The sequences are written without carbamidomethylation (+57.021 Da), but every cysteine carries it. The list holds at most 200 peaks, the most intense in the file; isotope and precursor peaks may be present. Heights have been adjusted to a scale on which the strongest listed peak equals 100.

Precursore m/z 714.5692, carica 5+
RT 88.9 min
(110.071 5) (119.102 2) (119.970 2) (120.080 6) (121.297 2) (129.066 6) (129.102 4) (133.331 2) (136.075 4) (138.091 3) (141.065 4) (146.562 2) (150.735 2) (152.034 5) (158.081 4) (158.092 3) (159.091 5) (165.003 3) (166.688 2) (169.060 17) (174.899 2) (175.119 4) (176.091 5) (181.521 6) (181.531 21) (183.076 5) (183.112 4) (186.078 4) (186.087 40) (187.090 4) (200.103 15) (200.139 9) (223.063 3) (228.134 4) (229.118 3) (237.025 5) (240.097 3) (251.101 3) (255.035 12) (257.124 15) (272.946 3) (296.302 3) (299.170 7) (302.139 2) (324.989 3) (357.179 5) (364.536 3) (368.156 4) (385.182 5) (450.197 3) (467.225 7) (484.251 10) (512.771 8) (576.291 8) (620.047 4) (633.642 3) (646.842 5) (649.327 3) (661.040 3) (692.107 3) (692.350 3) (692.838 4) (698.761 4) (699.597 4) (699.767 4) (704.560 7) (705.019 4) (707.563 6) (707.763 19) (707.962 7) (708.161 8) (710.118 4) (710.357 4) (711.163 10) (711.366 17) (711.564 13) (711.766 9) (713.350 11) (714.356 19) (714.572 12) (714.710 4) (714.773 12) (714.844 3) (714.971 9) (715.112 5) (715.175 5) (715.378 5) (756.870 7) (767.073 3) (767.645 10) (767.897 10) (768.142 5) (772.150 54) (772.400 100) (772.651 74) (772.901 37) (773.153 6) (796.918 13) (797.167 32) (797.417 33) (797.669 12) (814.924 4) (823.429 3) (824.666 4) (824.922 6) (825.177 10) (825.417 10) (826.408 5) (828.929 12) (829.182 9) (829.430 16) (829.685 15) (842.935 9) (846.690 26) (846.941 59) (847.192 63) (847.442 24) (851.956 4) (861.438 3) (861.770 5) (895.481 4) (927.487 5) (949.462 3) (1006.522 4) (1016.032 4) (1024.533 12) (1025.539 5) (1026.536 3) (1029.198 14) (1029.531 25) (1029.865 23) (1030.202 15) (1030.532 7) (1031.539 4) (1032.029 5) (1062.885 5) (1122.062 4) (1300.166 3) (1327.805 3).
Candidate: GQAQVPSFRPYLLTLFTHQSSWPTLHQCIR (confidence 90%)
Calculated mass: 3567.8198 Da; Error: -2.8 ppm; From protein: Integrator complex subunit 1 (INTS1, Q8N201); Residues: 1649-1678; Organism: Homo sapiens
Fragment ions: 186.09 b2, 1029.53 y25+++ isotope, 1029.87 y25+++ 2nd isotope, 169.06 b2-NH3, 711.37 precursor-NH3^5 isotope, 1030.20 y25+++ 3rd isotope, 257.12 b3, 1029.20 y25+++, 711.56 precursor-NH3^5 2nd isotope, 1024.53 y8, 714.77 precursor^5 isotope, 714.57 precursor^5, 711.16 precursor-NH3^5, 484.25 b5, 711.77 precursor-NH3^5 3rd isotope, 714.97 precursor^5 2nd isotope, 576.29 y4, 512.77 y8++, 756.87 y12++, 467.23 b5-NH3, 120.08 immonium F, 715.18 precursor^5 3rd isotope, 110.07 immonium H, 159.09 immonium W, 357.18 y5++, 1025.54 y8 isotope, 927.49 y7, 385.18 b4, 368.16 b4-NH3, 136.08 immonium Y, 187.09 b2 isotope, 692.84 y11++, 1006.52 y8-H2O, 175.12 y1, 949.46 y15++, 1026.54 y8 2nd isotope, 240.10 b3-NH3, 649.33 y10++, 158.09 a2

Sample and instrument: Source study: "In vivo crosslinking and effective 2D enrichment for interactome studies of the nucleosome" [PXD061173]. Species: Homo sapiens. Sample details: strain: K562; material: whole cells; treatment: in vivo crosslinking with DSBSO; dose: 2 mM DSBSO; extract: DBCO bead affinity enrichment of crosslinked peptides, size exclusion fractionation; fraction: SEC fraction 9. The digestion used trypsin. How were the spectra acquired? On Orbitrap Eclipse, using HCD.